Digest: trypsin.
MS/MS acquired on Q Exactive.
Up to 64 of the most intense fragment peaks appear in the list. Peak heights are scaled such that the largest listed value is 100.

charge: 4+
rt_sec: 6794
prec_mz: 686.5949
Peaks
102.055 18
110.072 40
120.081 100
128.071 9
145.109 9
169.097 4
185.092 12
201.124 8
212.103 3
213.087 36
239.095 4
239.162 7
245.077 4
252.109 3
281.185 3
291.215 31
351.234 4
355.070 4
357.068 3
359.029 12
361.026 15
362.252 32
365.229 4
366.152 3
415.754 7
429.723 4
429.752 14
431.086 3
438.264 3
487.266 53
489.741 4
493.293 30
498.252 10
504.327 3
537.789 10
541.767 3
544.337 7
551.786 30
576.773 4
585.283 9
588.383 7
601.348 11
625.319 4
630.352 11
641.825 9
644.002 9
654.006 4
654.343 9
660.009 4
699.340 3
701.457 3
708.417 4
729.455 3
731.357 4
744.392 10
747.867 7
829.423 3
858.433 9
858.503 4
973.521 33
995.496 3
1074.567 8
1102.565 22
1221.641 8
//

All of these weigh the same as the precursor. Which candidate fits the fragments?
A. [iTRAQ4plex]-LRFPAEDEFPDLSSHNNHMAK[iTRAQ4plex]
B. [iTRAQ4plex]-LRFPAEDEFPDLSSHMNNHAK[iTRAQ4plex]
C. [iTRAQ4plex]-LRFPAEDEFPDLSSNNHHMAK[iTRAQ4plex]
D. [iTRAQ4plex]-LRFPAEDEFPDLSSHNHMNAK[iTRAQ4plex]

A
Matched b and y ions per candidate: 25 for A, 22 for B, 22 for C and 23 for D.

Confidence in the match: 99%
Fragment ions: Imm-E 102.055, Imm-H 110.072, Imm-F 120.081, tag ion 145.109, int PA 169.097, int PD-CO 185.092, int LS 201.124, int PD 213.087, int ED 245.077, int HN 252.109, b3^2 281.185, y1 291.215, y2 362.252, b5^2 365.229, int HNN 366.152, y6^2 429.723, b6^2 429.752, b7^2 487.266, y7-NH3^2 489.741, y3 493.293, y7^2 498.252, y8^2 541.767, b3-NH3 544.337, b8^2 551.786, y9-NH3^2 576.773, y9^2 585.283, b9^2 625.319, y4 630.352, y10^2 641.825, y11^2 699.340, a5 701.457, b5 729.455, b11^2 731.357, y5 744.392, y12^2 747.867, y6 858.433, b6 858.503, b7 973.521, y7 995.496, a8 1074.567, b8 1102.565